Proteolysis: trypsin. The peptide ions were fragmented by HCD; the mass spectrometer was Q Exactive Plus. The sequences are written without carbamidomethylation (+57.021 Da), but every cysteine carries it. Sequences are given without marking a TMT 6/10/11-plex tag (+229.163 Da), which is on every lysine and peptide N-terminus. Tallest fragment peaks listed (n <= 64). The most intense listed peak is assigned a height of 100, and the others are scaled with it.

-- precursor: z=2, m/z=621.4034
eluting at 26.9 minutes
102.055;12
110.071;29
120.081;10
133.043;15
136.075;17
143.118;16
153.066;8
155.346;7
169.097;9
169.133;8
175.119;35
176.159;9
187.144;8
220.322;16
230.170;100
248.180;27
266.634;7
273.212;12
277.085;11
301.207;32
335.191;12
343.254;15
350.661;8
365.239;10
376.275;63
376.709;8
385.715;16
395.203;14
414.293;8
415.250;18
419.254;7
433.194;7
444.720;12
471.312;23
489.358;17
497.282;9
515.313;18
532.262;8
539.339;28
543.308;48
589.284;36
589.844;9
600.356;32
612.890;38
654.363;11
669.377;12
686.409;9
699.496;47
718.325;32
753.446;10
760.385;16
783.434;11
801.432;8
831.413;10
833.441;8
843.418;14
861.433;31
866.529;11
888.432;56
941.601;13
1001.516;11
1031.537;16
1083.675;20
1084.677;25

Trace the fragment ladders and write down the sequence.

The neutral mass calculated from the precursor m/z 621.4034 and charge 2+ is 1240.792 Da.

y ions, from the C-terminus, starting at water plus a proton (19.018):
y1 376.275: +357.257 = K(+229.16)
y2 489.358: +113.083 = L/I
y4 699.496: +210.138 = a gap (could be L/I + P, in either order)
y6 941.601: +242.105 = a gap (could be N + Q, in either order)
From the final y ion to the whole peptide (MH+): 300.20 = A with the terminal +229.16

From a start of one proton (1.007), the b ions read from the N-terminal end:
b1 301.207: +300.200 = A with the terminal +229.16
b2 415.250: +114.043 = N
b3 543.308: +128.058 = Q
b5 753.446: +210.138 = a gap (could be L/I + P, in either order)
b6 866.529: +113.083 = L/I
Remainder from the last b ion to MH+ minus water: 357.26 = K(+229.16)

Result: ANQ[210.138 Da]LK, incomplete where a mass is shown. L = Leu or Ile.

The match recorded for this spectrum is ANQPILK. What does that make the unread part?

- PI: calculated 210.137, observed 210.138
The whole peptide comes to 1240.791 Da, against 1240.792 measured.

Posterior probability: 0.95
Peaks accounted for: tag ion 230.170 | a1 273.212 | b1 301.207 | y1 376.275 | b2 415.250 | y2 489.358 | a3 515.313 | b3 543.308 | p-NH3++ 612.890 | y4 699.496 | b5 753.446 | b6 866.529 | y6 941.601